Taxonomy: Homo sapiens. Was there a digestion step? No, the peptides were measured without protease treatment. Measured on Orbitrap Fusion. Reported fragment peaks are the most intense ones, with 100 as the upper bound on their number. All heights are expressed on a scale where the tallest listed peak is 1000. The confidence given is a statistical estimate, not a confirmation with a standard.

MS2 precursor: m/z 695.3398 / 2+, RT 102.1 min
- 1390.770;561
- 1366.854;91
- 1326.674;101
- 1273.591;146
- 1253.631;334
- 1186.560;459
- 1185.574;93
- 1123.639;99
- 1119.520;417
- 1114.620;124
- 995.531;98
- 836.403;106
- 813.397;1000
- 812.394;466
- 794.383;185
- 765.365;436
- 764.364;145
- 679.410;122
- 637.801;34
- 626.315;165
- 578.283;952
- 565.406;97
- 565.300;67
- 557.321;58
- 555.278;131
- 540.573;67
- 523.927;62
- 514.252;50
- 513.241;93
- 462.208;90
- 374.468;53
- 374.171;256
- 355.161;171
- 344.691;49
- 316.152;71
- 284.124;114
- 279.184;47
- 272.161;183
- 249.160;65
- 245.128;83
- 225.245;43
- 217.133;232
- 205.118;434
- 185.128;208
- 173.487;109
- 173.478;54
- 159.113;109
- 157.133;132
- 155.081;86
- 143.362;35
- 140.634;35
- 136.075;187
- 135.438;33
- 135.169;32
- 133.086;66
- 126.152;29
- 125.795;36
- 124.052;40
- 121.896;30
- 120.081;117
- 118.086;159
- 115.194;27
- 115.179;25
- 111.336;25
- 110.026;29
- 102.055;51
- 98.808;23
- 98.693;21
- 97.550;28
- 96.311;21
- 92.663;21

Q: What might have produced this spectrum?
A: ALSPGEAWPFESV
Conf.: 0.99

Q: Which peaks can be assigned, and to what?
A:
* 102.06 = imm(E)
* 118.09 = y_1
* 120.08 = imm(F)
* 157.13 = a_2
* 185.13 = b_2
* 205.12 = y_2
* 272.16 = b_3
* 284.12 = int(PGE)
* 316.15 = y_3-H2O
* 355.16 = int(PGEA)
* 374.17 = int(PFE)
* 555.28 = b_6
* 578.28 = y_5
* 626.32 = b_7
* 764.36 = y_6
* 794.38 = b_8-H2O
* 812.39 = b_8

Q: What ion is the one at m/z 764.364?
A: m/z 764.364 is due to y_6, that is, the last 6 residues (WPFESV), charge 1+.

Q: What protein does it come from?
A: Coiled-coil domain-containing protein 9 (CCDC9, Q9Y3X0), residues 519 to 531.

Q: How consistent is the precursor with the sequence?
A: By calculation the m/z is 695.3379, which means an error of +2.7 ppm.